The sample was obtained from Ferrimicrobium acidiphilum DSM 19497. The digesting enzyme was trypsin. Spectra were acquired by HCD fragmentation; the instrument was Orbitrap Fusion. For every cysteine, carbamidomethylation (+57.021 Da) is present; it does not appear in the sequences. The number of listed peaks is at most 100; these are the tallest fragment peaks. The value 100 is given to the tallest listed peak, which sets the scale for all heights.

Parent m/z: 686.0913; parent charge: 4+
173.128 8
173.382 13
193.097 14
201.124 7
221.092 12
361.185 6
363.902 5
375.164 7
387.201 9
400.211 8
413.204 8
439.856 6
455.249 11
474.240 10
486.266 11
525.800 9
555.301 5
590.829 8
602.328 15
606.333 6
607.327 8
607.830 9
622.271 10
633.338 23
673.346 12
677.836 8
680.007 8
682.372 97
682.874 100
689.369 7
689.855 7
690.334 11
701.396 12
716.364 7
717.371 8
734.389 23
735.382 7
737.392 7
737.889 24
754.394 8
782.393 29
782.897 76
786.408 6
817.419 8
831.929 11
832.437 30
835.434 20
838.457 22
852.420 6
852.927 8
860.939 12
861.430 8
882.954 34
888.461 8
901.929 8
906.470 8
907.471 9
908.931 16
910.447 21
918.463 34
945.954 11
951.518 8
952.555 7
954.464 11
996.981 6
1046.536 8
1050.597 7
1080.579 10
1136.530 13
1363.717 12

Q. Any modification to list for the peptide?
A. No, there is none to report.

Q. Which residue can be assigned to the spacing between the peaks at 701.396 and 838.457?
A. The gap comes to 137.061. The residue that fits is histidine (H), residue mass 137.059.

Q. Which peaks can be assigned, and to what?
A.
361.19,y3
602.33,y5
701.40,y6
838.46,y7
1080.58,y9
1363.72,y12
682.37,y12^2
455.25,y12^3
860.94,y15^2
918.46,y16^2
387.20,b3
486.27,b4
633.34,b5
734.39,b6
835.43,b7
906.47,b8
1136.53,b10
737.39,y13-H2O^2
737.89,y13-NH3^2
852.42,y15-NH3^2
716.36,b6-H2O
817.42,b7-H2O
888.46,b8-H2O
413.20,PSVE internal
682.87,y12^2 13C
852.93,y15-NH3^2 13C
907.47,b8 13C

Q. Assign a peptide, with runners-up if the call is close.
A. RTEVFTTADDNQPSVEIHVLQGER, 0.99

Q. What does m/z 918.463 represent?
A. That's y16^2 at m/z 918.463, in other words the last 16 residues (DDNQPSVEIHVLQGER), charge 2+.

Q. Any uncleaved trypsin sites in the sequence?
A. Cleavage did not occur after R1; the total is 1.